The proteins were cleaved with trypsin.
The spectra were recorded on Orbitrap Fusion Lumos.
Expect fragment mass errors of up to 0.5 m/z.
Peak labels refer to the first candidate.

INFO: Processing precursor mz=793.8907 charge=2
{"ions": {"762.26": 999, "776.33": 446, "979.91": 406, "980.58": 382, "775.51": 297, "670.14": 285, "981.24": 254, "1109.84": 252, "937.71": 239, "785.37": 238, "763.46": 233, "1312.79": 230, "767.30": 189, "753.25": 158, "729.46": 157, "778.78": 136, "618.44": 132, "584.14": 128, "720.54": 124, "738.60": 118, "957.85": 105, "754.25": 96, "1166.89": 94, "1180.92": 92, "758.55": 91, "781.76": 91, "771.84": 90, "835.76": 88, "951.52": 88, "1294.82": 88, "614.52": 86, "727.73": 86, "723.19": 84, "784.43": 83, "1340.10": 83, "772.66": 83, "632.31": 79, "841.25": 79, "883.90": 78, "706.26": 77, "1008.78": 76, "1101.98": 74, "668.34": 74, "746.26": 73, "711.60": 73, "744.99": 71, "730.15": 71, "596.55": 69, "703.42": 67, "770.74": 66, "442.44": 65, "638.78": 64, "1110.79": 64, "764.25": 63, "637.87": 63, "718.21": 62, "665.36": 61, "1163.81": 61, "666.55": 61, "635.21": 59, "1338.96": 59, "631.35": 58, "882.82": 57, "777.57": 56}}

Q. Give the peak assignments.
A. 618.44 = y5; 937.71 = y8; 1008.78 = y9; 1109.84 = y10; 1180.92 = y11; 1338.96 = y13; 670.14 = y13(2+); 720.54 = y14(2+); 1312.79 = b13; 1163.81 = y11-NH3; 951.52 = b10-H2O; 1294.82 = b13-H2O; 785.37 = parent-H2O(2+); 1110.79 = y10+i

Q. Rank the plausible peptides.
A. FTASATATM[Oxidation]ADIDKK (very high, 99%)

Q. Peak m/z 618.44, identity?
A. m/z 618.44: y5, the last 5 residues (DIDKK), charge 1+.